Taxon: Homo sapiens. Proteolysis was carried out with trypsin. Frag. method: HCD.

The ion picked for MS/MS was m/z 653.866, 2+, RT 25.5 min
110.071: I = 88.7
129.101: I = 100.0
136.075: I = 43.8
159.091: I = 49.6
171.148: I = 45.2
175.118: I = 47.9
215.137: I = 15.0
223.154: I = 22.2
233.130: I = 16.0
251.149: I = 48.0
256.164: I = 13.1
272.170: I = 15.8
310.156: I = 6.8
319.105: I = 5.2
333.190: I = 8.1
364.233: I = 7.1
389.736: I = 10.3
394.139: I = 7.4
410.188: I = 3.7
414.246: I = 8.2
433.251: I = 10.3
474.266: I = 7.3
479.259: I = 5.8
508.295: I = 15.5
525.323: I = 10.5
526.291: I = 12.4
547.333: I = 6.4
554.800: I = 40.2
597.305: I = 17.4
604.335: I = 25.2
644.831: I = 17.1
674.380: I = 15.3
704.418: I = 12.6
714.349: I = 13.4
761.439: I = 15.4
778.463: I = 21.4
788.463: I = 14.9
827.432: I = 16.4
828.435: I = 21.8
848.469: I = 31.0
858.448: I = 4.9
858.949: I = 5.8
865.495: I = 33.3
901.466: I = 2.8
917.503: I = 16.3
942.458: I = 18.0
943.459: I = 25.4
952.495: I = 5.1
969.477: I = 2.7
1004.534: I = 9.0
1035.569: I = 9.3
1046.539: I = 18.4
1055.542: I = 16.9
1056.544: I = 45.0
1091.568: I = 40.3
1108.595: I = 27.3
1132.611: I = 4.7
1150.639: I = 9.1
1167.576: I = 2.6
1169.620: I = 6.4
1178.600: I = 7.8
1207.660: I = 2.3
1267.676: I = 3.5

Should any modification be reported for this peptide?
None.

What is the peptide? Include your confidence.
VVGWSGPVPRPR
Conf.: 99%

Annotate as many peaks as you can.
mz,ion
159.09,immonium W
171.15,a2+
175.12,y1+
256.16,b3+
272.17,y2+
389.74,y7++
433.25,y8++
508.30,y4-NH3+
525.32,y4+
526.29,y9++
547.33,int PVPRP
554.80,y10++
604.34,y11++
704.42,y6-NH3+
761.44,y7-NH3+
778.46,y7+
848.47,y8-NH3+
865.50,y8+
1035.57,b10+
1091.57,y10-NH3+
1108.60,y10+
1132.61,b11+
1207.66,y11+

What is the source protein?
Host cell factor 1 (HCFC1, P51610), residues 22 to 33.

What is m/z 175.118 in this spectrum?
The peak at m/z 175.118 comes from y1+, that is, the last residue (R), charge 1+.

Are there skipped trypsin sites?
No missed sites.

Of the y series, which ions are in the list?
y1, y2, y4, y7, y8, y9, y10 and y11.